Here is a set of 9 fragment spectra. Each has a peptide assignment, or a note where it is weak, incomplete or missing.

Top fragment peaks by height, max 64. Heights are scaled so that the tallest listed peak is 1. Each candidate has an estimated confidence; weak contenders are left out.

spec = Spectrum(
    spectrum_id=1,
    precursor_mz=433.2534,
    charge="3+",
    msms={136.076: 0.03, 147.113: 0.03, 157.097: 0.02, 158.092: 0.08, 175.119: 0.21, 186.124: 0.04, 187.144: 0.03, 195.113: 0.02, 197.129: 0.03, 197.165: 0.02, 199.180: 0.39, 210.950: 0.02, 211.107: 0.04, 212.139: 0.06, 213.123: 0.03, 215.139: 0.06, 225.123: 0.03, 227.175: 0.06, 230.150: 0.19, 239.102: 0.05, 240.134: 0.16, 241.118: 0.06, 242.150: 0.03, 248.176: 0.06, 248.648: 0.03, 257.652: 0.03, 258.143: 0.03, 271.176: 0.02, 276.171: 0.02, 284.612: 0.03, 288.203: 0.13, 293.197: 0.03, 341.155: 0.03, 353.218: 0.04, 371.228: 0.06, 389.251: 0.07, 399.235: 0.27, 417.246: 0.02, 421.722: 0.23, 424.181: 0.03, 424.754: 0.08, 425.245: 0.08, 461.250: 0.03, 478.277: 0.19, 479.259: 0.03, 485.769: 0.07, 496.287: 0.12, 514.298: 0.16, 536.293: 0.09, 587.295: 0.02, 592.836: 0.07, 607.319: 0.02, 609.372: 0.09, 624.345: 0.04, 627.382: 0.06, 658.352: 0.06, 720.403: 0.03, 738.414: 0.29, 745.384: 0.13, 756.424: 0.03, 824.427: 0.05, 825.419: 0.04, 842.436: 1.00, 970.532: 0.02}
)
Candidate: LITKPSE(-18.01)GTTLR
Conf.: possible
Also possible: LITKPSEGT(-18.01)TLR [unlikely]; LITKPS(-18.01)EGTTLR [unlikely]
Too few site-determining ions to place the modification firmly.
Organism: Homo sapiens
Neutral mass: 1296.738 Da
Annotated peaks under the best match: 842.436 y8; 199.180 a2; 421.722 y8^2; 175.119 y1; 230.150 internal TK; 745.384 y7; 288.203 y2; 536.293 y10^2; 158.092 y1-NH3; 389.251 y3; 485.769 y9^2; 592.836 y11^2; 215.139 internal IT; 212.139 internal TK-H2O; 227.175 b2; 658.352 y6; 824.427 y8-H2O; 186.124 y3-H2O^2; 187.144 internal IT-CO; 197.129 internal IT-H2O; 271.176 y2-NH3; 970.532 y9

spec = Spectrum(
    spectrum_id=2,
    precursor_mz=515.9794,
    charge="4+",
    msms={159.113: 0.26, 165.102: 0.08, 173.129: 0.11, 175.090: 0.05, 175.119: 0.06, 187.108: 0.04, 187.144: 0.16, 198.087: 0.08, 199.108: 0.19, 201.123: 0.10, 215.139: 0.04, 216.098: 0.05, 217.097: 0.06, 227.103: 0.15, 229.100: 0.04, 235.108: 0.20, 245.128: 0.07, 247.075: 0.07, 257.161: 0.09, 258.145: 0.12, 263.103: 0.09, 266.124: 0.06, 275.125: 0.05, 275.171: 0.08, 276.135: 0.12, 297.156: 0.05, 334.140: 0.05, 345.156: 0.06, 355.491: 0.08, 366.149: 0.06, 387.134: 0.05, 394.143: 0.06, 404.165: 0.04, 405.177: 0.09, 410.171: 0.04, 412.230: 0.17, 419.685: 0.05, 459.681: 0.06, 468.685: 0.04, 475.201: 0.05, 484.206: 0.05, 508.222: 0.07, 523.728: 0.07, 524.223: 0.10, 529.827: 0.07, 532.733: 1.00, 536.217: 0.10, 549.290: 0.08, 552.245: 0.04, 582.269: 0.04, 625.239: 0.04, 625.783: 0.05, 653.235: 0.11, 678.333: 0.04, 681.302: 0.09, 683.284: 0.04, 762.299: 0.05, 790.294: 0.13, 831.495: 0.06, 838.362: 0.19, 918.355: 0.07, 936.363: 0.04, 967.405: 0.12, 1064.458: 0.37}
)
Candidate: AAMN(+0.98)FFQSVPEC(+57.02)EHHQK
Conf.: probable
Mods: deamidation on N4 and carbamidomethylation on C12
Molecular formula: C89H129N25O28S2
Precursor error: +0.2 ppm
Organism: Homo sapiens
Neutral mass: 2059.888 Da
Annotated peaks: 532.733 y8^2; 1064.458 y8; 159.113 internal SV-CO; 235.108 internal N(+0.98)F-CO; 199.108 internal PE-CO; 838.362 y6; 412.230 y3; 227.103 internal PE; 790.294 internal PEC(+57.02)EHH; 276.135 internal FQ; 967.405 y7; 258.145 y2-NH3; 653.235 internal PEC(+57.02)EH; 524.223 y8-NH3^2; 536.217 b5; 257.161 y2-H2O; 263.103 internal N(+0.98)F; 681.302 y11-NH3^2; 355.491 y8^3; 549.290 y4; 275.171 y2; 198.087 internal QS-H2O; 508.222 a5; 523.728 y8-H2O^2; 247.075 internal MN(+0.98); 394.143 internal MN(+0.98)F; 266.124 internal HQ; 625.783 y10^2; 484.206 y7^2; 387.134 internal PEC(+57.02); 419.685 y6^2; 216.098 internal QS; 475.201 y7-H2O^2; 275.125 internal HH; 410.171 internal N(+0.98)FF; 678.333 y5; 187.108 internal SV; 683.284 b6; 404.165 internal EHH; 582.269 y9^2

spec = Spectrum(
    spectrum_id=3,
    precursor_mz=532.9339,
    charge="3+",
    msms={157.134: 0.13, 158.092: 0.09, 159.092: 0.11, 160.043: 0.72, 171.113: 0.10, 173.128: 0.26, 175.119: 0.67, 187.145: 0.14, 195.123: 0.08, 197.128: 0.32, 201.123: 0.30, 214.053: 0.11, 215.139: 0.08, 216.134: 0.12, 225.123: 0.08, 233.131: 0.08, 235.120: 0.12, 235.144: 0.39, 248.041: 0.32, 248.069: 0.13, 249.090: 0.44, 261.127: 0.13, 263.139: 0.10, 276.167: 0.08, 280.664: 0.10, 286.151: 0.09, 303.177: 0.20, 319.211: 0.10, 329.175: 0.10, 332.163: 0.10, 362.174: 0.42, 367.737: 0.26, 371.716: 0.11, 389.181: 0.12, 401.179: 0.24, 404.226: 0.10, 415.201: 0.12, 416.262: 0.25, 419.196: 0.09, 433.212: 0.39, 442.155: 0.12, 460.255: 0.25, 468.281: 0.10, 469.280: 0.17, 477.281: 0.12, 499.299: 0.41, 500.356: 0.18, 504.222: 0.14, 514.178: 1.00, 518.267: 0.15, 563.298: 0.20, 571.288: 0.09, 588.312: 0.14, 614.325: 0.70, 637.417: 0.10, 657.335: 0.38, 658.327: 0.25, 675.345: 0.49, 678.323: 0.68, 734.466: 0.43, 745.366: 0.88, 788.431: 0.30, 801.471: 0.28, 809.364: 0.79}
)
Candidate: KW(+31.99)IQSIMDM(+15.99)LQR
Conf.: probable
Mods: dioxidation on W2 and oxidation on M9
Molecular formula: C68H113N19O21S2
Precursor error: -0.1 ppm
Organism: Homo sapiens
Neutral mass: 1595.780 Da
Annotated peaks: 745.366 y6-CH4SO; 809.364 y6; 614.325 y5-CH4SO; 678.323 y5; 175.119 y1; 675.345 b5; 499.299 y4-CH4SO; 657.335 b5-H2O; 788.431 b6; 460.255 b3; 416.262 y3; 303.177 y2; 563.298 y4; 588.312 b4; 159.092 W immonium; 332.163 internal SIM; 329.175 b5-H2O^2; 286.151 y2-NH3; 158.092 y1-NH3; 571.288 b4-NH3

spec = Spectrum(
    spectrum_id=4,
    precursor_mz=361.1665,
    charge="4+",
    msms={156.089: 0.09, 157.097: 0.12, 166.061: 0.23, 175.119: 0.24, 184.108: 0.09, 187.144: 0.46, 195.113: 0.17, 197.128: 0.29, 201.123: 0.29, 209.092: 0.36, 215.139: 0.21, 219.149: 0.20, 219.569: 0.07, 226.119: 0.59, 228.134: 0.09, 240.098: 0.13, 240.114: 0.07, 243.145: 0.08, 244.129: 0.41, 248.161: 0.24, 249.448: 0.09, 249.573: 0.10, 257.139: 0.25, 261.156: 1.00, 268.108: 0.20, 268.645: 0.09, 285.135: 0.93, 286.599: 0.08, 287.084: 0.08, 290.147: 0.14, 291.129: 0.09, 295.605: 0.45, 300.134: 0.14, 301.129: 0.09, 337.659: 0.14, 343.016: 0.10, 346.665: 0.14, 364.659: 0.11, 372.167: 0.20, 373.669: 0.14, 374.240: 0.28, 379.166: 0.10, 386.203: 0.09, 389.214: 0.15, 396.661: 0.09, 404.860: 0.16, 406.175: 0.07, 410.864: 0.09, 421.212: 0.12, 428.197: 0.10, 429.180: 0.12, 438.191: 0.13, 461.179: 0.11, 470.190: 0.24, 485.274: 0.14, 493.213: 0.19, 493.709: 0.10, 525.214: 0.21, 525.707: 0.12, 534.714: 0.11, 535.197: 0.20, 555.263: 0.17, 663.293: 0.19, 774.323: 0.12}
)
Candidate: FHSM(+31.99)KM(+15.99)EEINK
Conf.: likely
Neutral mass: 1440.637 Da
Annotated peaks: 261.156 y2; 285.135 b2; 244.129 y2-NH3; 374.240 y3; 257.139 a2; 470.190 b7^2; 535.197 b4; 372.167 b3; 663.293 b5; 485.274 y4-H2O; 525.707 b8-H2O^2; 461.179 b7-H2O^2; 534.714 b8^2; 379.166 internal SM(+31.99)K; 396.661 b6-H2O^2; 243.145 y2-H2O

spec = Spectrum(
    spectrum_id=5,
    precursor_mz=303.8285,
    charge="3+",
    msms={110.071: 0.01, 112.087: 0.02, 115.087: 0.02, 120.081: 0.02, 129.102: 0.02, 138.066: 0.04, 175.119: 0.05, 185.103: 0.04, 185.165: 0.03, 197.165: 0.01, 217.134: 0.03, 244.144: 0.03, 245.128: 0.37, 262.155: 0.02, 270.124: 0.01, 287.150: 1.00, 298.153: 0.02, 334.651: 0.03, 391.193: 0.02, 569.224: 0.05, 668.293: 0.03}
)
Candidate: KLVD(-18.01)C(+57.02)HR
Conf.: possible
Neutral mass: 908.464 Da
Annotated peaks: 569.224 y4; 175.119 y1; 668.293 y5; 334.651 y5^2; 391.193 y6^2; 298.153 prec-NH3^3; 112.087 R-NH3 immonium; 110.071 H immonium

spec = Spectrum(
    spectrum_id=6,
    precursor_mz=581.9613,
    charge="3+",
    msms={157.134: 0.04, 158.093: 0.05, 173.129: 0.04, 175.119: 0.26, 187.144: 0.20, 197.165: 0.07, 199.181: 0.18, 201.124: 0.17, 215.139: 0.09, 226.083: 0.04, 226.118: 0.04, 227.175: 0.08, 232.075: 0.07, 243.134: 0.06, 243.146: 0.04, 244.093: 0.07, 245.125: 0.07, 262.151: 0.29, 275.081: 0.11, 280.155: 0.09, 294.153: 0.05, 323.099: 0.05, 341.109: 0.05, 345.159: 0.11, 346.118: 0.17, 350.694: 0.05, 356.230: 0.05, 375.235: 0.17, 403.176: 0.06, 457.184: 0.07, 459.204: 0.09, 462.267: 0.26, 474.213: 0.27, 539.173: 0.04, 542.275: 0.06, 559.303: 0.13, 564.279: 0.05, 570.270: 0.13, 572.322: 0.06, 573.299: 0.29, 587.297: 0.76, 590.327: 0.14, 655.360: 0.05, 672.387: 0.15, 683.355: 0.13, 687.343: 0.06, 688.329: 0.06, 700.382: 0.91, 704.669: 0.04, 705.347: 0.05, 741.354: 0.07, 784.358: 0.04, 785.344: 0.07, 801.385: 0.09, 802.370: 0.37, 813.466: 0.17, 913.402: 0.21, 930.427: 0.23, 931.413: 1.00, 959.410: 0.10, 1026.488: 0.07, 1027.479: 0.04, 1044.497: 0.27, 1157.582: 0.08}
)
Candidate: not identified
Neutral mass: 1742.862 Da

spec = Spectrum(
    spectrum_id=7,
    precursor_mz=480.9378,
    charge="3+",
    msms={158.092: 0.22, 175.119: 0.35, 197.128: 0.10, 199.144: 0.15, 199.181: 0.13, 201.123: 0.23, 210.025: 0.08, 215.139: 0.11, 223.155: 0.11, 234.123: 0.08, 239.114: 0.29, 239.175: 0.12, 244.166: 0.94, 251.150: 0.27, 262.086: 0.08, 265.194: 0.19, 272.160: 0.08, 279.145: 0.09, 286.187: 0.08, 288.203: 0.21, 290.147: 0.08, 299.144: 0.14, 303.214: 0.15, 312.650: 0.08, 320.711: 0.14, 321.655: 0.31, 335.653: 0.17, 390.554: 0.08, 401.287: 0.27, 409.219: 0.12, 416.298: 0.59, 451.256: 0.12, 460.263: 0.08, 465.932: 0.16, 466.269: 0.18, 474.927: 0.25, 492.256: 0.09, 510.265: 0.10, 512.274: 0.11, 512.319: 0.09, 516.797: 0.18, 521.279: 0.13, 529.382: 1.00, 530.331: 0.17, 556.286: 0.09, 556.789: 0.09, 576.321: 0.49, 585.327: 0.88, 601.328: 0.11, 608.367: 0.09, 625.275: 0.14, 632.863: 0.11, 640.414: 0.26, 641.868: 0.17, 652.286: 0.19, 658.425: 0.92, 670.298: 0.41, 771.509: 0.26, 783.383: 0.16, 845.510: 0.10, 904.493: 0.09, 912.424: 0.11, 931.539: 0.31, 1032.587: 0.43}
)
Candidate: (+57.02)-TLHTC(+57.02)LELLRK
Conf.: probable
Mods: carbamidomethylation on the N-terminus and carbamidomethylation on C5
Molecular formula: C62H109N19O18S
Precursor error: -0.2 ppm
Organism: Homo sapiens
Neutral mass: 1439.792 Da
Annotated peaks: 529.382 y4; 244.166 a2; 658.425 y5; 585.327 y9^2; 416.298 y3; 576.321 y9-H2O^2; 1032.587 y8; 670.298 b5; 931.539 y7; 239.114 internal HT; 251.150 internal LH; 640.414 y5-H2O; 771.509 y6; 265.194 y4^2; 652.286 b5-H2O; 466.269 y7^2; 516.797 y8^2; 335.653 b5^2; 641.868 y10^2; 783.383 b6; 303.214 y2; 320.711 y5-H2O^2; 409.219 b3; 632.863 y10-H2O^2; 912.424 b7; 223.155 internal LH-CO; 510.265 b4; 512.319 internal ELLR; 492.256 b4-H2O; 272.160 b2; 286.187 y2-NH3; 390.554 y9^3; 262.086 internal TC(+57.02)

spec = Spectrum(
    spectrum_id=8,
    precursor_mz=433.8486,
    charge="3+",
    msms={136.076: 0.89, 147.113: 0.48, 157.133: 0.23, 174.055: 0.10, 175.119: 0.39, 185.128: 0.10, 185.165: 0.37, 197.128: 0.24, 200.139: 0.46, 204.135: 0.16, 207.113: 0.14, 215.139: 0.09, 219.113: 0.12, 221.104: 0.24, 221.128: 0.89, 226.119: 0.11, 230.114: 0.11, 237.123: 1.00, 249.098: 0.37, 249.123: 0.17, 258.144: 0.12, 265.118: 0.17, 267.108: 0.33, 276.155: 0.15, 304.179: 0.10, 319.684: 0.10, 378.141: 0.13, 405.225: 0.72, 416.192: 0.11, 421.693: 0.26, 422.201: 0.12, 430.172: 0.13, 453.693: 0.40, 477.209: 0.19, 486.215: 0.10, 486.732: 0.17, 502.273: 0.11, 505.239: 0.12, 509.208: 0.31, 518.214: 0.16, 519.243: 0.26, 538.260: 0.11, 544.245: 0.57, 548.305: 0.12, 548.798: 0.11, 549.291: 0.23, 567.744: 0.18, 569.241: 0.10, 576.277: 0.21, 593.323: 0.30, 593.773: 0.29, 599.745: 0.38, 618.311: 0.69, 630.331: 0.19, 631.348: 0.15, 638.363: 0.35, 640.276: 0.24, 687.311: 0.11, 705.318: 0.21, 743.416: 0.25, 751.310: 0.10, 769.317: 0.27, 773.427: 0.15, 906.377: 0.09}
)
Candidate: TYEHEAM(+15.99)W(+31.99)GK
Conf.: probable
Mods: oxidation on M7 and dioxidation on W8
Molecular formula: C56H78N14O20S
Precursor error: +0.2 ppm
Organism: Homo sapiens
Neutral mass: 1298.524 Da
Annotated peaks: 237.123 a2; 136.076 Y immonium; 147.113 y1; 453.693 y7^2; 599.745 y9^2; 509.208 y8-H2O^2; 769.317 y6; 421.693 y7-CH4SO^2; 640.276 y5; 576.277 y5-CH4SO; 705.318 y6-CH4SO; 567.744 y9-CH4SO^2; 265.118 b2; 518.214 y8^2; 204.135 y2; 430.172 internal YEH; 422.201 y3; 505.239 y4-CH4SO; 486.215 y8-CH4SO^2; 751.310 y6-H2O; 569.241 y4; 906.377 y7

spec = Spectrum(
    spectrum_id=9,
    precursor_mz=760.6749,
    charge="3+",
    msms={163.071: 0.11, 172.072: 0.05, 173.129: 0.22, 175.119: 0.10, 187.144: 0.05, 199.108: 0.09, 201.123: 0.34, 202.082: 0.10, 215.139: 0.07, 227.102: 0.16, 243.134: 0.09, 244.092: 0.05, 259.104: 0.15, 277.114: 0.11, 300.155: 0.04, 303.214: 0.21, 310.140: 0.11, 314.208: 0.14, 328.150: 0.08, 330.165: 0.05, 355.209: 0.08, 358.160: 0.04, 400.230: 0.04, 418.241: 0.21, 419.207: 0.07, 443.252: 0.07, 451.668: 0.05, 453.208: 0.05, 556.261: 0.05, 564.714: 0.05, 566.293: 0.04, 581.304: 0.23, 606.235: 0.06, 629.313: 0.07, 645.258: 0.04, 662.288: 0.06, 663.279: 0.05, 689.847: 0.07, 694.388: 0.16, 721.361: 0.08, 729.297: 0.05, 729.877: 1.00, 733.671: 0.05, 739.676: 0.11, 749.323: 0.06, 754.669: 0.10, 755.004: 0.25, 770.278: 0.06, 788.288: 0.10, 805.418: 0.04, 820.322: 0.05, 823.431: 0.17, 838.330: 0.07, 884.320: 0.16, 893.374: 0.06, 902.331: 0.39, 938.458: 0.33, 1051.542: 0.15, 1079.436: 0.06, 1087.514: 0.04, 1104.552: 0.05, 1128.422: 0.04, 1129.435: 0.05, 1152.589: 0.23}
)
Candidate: EM(+15.99)SHSAENPETLDEIYN(+0.98)RK
Conf.: likely
Also possible: EMSH(+15.99)SAENPETLDEIYN(+0.98)RK [unlikely]
Too few site-determining ions to place the modification firmly.
Organism: Homo sapiens
Neutral mass: 2279.003 Da
Annotated peaks under the best match: 902.331 b8; 938.458 y7; 755.004 prec-NH3^3; 1152.589 y9; 581.304 y4; 418.241 y3; 303.214 y2; 823.431 y6; 227.102 internal PE; 694.388 y5; 884.320 b8-H2O; 1051.542 y8; 310.140 internal PET-H2O; 754.669 prec-H2O^3; 788.288 b7; 199.108 internal PE-CO; 243.134 internal EI; 328.150 internal PET; 838.330 b8-CH4SO; 215.139 internal TL; 689.847 y11^2; 606.235 b11-H2O^2; 770.278 b7-H2O; 564.714 b10^2; 729.297 b13^2; 556.261 internal PETLD; 451.668 b8^2; 187.144 internal TL-CO; 330.165 internal TLD; 244.092 internal EN; 358.160 internal LDE; 1128.422 b10; 400.230 y3-H2O; 805.418 y6-H2O

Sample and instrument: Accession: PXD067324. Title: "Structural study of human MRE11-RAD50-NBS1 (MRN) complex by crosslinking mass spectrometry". The sample is from Homo sapiens. Crosslinking mass spectrometry of purified recombinant human MRE11-RAD50-NBS1 (MRN) complex bound to DNA in the presence of ATM, to support cryo-EM structural models of DNA end sensing. One crosslinked gel sample was injected twice with two stepped collision energy settings. Cleaved with trypsin. The instrument used was Orbitrap Exploris 480. Note that fragments of known charge are reported as if singly charged.